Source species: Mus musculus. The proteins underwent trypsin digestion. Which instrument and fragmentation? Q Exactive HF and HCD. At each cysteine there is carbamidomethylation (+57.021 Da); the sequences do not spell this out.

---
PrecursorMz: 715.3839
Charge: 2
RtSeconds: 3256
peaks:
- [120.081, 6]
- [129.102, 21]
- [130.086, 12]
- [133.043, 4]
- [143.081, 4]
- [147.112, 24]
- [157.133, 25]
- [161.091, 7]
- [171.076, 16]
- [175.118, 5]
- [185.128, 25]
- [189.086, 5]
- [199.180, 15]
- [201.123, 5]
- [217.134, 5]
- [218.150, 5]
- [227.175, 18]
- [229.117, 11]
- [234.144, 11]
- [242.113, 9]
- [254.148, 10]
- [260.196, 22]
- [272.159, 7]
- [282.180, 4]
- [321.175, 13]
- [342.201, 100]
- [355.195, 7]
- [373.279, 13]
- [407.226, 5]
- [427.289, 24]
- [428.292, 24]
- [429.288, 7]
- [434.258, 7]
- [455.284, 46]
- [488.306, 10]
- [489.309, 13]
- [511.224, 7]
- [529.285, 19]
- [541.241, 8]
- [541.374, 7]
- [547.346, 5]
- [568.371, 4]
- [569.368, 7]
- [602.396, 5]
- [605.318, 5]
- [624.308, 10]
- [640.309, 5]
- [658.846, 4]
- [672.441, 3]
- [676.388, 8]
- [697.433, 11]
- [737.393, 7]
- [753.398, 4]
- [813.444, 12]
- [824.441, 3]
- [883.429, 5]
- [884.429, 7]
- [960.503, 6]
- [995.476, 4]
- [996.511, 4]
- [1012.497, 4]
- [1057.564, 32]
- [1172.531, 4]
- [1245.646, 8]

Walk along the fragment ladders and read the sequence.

The uncharged mass of the precursor at m/z 715.3839 (2+) is 1428.753 Da.

y ladder (C-terminus first), start = water + proton (19.018):
y1 147.112: +128.094 = K
y2 234.144: +87.032 = S
y3 321.175: +87.031 = S
y4 434.258: +113.083 = L/I
y5 547.346: +113.088 = L/I
y6 676.388: +129.042 = E
y7 813.444: +137.056 = H
y8 960.503: +147.059 = F
y9 1057.564: +97.061 = P
y11 1245.646: +188.082 = a gap consistent with S + T
Beyond the last y ion, up to the whole peptide (MH+): 184.11 = a gap consistent with A + L/I

b ladder as read from the N-terminus, with a proton (1.007) as the base:
b2 185.128: +184.121 = a gap consistent with A + L/I
b3 272.159: +87.031 = S
b ion 883.429: +611.270 = a gap that this step does not resolve
b ion 996.511: +113.082 = L/I

The complement of y 1057.564 lies 101.04 from b 272.159: T

These steps get as far as [gap 184.121]STPFHELLSSK, leaving the gaps open. Each L may be isoleucine.

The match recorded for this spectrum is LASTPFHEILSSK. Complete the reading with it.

LA accounts for the 184.121 gap (calc. 184.121).
The peptide's calculated mass is 1428.761 Da.

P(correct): 99%
Labelled peaks: y9 1057.564 | b2 185.128 | a2 157.133 | y1 147.112 | y1-H2O 129.102 | y9++ 529.285 | y3 321.175 | y7 813.444 | y1-NH3 130.086 | y2 234.144 | int. PFHEI 624.308 | b3-H2O 254.148 | y11 1245.646 | y6 676.388 | b4-H2O 355.195 | int. PFHE 511.224 | int. PFHEIL 737.393 | y4 434.258 | b3 272.159 | F immonium 120.081 | y8 960.503 | y5 547.346 | y7++ 407.226 | b8 883.429 | b9 996.511 | y12++ 658.846
Likely co-fragmented peptide: STACQMLVCYAK (2+, m/z 716.32): b2 189.086 | y2 218.150 | y4 541.241 | y5 640.309 | y6 753.398 | y7 884.429 | y8 1012.497